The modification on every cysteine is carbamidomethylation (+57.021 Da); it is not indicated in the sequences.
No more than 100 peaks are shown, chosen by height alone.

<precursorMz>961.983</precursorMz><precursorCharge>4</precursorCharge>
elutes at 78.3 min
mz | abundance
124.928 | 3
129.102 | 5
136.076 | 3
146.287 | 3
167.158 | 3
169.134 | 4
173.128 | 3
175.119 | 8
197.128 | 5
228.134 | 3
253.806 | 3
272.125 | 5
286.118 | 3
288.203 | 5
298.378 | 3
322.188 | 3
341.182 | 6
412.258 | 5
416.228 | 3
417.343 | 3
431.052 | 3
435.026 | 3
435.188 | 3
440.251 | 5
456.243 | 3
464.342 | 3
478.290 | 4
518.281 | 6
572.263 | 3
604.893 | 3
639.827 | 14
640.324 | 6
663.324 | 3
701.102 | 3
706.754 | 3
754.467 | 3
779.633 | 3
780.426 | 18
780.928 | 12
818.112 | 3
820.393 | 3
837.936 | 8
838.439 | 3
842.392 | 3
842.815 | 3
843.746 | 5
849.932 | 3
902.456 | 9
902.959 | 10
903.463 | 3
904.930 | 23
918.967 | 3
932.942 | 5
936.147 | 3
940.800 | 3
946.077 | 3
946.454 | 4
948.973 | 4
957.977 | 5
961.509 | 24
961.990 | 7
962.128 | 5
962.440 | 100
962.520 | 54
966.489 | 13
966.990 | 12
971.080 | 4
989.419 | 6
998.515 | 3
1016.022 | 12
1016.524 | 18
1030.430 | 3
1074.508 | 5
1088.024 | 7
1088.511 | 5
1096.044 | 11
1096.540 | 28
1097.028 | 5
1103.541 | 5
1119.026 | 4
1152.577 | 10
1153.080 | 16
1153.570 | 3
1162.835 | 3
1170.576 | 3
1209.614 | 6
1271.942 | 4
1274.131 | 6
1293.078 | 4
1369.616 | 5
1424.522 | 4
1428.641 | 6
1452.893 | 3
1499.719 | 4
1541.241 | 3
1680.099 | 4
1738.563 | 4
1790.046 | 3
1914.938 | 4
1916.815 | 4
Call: SGPVVSLGWSAEEELLCVQEDGAVLVYGLHGDFRR
Conf.: 90%
Calculated monoisotopic mass: 3843.8890 Da
Share of listed intensity explained: 33%
Bonds covered: 12 of 34
Protein: Vacuolar protein sorting-associated protein 16 homolog (VPS16, Q9H269)
Residues: 83-117
Observed mass: 3843.903 Da
Residues the ladder does not order: S1-V4, S6-E12, E13-L15, G22-D32, F33-R34
Annotated peaks: 136.076 (imm Y), 175.119 (y1), 228.134 (int GAV), 341.182 (b4), 412.258 (a5), 440.251 (b5), 478.290 (y3), 780.426 (y14^2+), 780.928 (y14^2+ isotope), 837.936 (y15^2+), 838.439 (y15^2+ isotope), 902.456 (y16^2+), 902.959 (y16^2+ isotope), 903.463 (y16^2+ 2nd isotope), 957.977 (y17-NH3^2+), 966.489 (y17^2+), 966.990 (y17^2+ isotope), 1016.022 (y18^2+), 1016.524 (y18^2+ isotope), 1096.044 (y19^2+), 1096.540 (y19^2+ isotope), 1103.541 (y9-NH3), 1152.577 (y20^2+), 1153.080 (y20^2+ isotope), 1170.576 (b12), 1914.938 (y17-NH3)

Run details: Organism(s): Homo sapiens. The sample: clinical group: histologically normal; time: fetal; material: testis; extract: basic reversed-phase peptide fractionation; method: basic reversed-phase fractionation, LTQ Orbitrap Elite; fraction: 25. Digestion was done with trypsin. The peptide ions were fragmented by HCD.